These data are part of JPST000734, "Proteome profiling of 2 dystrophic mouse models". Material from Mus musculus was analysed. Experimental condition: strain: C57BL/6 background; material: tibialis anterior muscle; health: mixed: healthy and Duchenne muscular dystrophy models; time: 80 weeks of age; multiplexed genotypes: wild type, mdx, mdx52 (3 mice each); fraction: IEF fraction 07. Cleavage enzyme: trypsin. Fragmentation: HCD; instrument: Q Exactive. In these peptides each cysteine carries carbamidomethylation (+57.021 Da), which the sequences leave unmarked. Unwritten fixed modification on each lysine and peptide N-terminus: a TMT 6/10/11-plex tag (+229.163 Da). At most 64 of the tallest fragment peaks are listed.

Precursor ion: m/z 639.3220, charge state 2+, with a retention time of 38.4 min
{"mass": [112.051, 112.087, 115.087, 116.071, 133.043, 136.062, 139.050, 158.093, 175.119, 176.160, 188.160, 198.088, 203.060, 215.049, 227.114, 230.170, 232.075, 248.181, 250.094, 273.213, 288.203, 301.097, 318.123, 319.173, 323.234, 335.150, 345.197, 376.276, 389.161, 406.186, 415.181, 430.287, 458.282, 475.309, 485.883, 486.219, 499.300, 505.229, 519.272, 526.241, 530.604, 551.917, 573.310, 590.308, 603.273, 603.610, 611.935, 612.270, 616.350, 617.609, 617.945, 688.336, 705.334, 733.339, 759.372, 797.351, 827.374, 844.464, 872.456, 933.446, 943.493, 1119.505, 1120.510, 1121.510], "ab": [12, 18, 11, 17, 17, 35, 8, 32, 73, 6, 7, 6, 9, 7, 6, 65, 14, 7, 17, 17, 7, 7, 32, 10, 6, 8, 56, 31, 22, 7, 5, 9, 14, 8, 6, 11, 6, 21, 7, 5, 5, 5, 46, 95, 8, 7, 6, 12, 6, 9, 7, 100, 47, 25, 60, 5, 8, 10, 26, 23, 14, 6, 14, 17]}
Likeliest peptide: DLDDALACR - very high
Formula: C49[13C]4H89N14[15N]O19S
Monoisotopic mass: 1276.6284 Da
Mass error: +0.8 ppm
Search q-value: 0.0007
Protein match: DIS3-like exonuclease 2 (Dis3l2, Q8CI75)
Stretches of unproven order: none
Ion assignments: immonium R-NH3 at 112.09; immonium C(cam) at 133.04; y1-NH3 at 158.09; y1 at 175.12; tag ion at 230.17; internal-AC at 232.08; y2-NH3 at 318.12; y2 at 335.15; b1 at 345.20; y3-NH3 at 389.16; y3 at 406.19; internal-LDDA at 415.18; a2 at 430.29; b2 at 458.28; y4 at 519.27; b3 at 573.31; y5 at 590.31; b4 at 688.34; y6 at 705.33; b5 at 759.37; a6 at 844.46; b6 at 872.46; y8 at 933.45; b7 at 943.49